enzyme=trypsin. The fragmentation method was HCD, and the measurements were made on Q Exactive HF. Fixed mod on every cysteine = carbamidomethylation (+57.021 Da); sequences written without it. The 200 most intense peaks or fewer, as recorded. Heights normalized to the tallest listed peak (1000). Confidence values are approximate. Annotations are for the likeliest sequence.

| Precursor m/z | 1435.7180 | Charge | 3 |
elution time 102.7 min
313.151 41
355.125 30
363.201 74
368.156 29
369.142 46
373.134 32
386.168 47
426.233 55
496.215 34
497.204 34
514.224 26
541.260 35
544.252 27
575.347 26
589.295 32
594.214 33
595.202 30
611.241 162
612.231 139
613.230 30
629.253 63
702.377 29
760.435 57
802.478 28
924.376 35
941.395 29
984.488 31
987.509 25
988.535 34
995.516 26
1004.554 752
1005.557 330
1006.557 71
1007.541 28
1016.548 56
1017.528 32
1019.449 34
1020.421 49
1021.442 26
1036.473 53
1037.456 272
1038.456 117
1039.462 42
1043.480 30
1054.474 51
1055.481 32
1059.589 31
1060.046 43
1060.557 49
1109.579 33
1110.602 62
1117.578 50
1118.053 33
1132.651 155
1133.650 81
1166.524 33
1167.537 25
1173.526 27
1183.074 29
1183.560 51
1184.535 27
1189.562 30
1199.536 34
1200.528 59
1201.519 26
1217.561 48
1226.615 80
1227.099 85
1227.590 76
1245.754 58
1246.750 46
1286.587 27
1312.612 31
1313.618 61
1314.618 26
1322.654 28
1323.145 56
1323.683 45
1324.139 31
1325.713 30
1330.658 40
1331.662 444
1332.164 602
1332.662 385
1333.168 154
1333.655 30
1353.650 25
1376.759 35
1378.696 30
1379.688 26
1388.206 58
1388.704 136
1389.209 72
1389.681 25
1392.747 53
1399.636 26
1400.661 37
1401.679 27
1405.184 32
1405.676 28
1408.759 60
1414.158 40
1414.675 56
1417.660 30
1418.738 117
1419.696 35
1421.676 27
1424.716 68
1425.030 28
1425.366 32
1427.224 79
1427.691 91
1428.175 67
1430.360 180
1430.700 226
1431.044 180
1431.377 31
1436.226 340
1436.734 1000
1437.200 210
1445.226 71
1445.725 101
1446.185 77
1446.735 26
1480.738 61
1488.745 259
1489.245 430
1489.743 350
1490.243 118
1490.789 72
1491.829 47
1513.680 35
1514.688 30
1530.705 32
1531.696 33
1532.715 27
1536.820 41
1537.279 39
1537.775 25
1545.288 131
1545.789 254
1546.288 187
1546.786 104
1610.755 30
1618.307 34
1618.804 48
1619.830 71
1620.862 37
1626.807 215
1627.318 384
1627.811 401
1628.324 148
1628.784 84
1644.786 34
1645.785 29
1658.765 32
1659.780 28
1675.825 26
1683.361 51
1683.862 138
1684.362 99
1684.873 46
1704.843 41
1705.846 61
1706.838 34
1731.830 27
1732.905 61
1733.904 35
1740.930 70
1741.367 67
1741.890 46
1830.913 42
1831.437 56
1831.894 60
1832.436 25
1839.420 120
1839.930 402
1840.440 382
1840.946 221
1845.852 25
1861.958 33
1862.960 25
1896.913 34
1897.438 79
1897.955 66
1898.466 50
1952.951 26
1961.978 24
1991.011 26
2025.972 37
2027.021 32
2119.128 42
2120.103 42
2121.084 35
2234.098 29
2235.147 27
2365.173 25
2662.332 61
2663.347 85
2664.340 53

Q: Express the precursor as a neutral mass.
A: The value is 4304.132 Da, the product of (m/z − 1.00728) and 3.

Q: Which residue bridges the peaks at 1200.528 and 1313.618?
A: The spacing comes out at 113.090. That corresponds to leucine or isoleucine (L/I), residue mass 113.084.

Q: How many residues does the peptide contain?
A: 37 residues long.

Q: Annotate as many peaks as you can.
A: 363.201 = y3 +STR, 575.347 = y5 +VI, 760.435 = y7 +GQ, 1004.554 = y9 +PF, 1132.651 = y10 +K, 1245.754 = y11 +L, 1376.759 = y12 +M, 1490.789 = y13 +N, 1619.830 = y14 +E, 1861.958 = y16 +EL, 995.516 = y17++ +Q, 2119.128 = y18 +E, 1060.046 = y18++, 2234.098 = y19 +D, 1117.578 = y19++, 369.142 = b3 +[Gln->pyro-Glu]-QQE, 497.204 = b4 +Q, 612.231 = b5 +D, 924.376 = b8 +PTN, 1037.456 = b9 +L, 1200.528 = b10 +Y, 1313.618 = b11 +I, 1400.661 = b12 +S, 1330.658 = y23-H2O++, 594.214 = b5-H2O, 595.202 = b5-NH3, 1019.449 = b9-H2O, 1020.421 = b9-NH3, 1610.755 = b14-NH3, 313.151 = PTN internal, 355.125 = EQD-H2O internal, 368.156 = QEQ-H2O internal, 373.134 = EQD internal, 386.168 = QEQ internal, 426.233 = PTNL internal, 613.230 = b5 isotope, 1005.557 = y9 isotope, 1006.557 = y9 2nd isotope, 1038.456 = b9 isotope, 1039.462 = b9 2nd isotope, 1060.557 = y18++ isotope, 1133.650 = y10 isotope, 1246.750 = y11 isotope, 1314.618 = b11 isotope, 1862.960 = y16 isotope

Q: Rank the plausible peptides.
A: [Gln->pyro-Glu]-QQEQDPTNLYISNLPLSM[Oxidation]DEQELENMLKPFGQVISTR
Chance of being right: 0.85

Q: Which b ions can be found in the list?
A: b3, b4, b5, b8, b9, b10, b11 and b12.